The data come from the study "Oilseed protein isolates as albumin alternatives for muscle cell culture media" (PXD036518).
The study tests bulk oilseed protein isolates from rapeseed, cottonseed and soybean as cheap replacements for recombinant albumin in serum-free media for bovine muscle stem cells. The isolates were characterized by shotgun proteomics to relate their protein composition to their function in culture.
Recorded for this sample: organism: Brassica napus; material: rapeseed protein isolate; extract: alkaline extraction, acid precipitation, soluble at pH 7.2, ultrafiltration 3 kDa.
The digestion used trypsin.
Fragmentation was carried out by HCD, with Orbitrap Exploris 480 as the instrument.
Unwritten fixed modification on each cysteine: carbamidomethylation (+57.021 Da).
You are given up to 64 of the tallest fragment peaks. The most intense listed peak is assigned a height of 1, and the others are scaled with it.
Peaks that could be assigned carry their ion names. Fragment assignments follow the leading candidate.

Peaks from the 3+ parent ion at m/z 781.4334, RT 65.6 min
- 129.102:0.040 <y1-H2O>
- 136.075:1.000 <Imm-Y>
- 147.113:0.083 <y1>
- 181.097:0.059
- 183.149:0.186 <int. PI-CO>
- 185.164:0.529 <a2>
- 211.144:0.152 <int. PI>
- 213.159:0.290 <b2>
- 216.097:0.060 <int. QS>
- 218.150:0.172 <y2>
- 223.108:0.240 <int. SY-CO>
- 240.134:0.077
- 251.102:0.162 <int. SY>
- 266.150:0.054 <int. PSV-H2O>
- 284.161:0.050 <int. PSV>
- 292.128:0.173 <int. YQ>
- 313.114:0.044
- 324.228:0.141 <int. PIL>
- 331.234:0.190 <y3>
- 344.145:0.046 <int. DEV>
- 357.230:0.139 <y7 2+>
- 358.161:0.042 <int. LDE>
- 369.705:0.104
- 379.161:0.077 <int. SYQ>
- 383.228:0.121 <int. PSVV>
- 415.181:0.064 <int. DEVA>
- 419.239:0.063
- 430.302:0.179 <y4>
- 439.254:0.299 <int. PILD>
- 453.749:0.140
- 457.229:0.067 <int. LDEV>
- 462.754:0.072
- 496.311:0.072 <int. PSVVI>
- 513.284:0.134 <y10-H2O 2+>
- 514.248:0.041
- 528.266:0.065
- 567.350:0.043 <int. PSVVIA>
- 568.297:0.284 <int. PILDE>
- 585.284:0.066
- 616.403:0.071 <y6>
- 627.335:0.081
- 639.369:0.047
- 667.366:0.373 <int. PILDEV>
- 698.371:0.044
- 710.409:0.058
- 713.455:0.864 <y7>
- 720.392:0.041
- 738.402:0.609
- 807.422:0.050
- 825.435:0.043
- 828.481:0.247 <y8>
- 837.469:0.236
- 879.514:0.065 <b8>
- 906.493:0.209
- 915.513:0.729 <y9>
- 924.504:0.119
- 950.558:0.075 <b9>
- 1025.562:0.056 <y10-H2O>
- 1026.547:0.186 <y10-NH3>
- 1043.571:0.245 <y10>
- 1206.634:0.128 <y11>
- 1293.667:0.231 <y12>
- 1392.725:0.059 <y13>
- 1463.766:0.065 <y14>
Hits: {"LVPILDEVAVSYQSDPSVVIAK": 0.99}
Modifications: none
Chemical formula: C107H176N24O34
Calculated monoisotopic mass: 2341.2781 Da
Mass error: +0.1 ppm
Explained intensity: 79%
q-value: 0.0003
Observed mass: 2341.278 Da
Residues the ladder does not order: L1-V2, P3-V8, S17-V18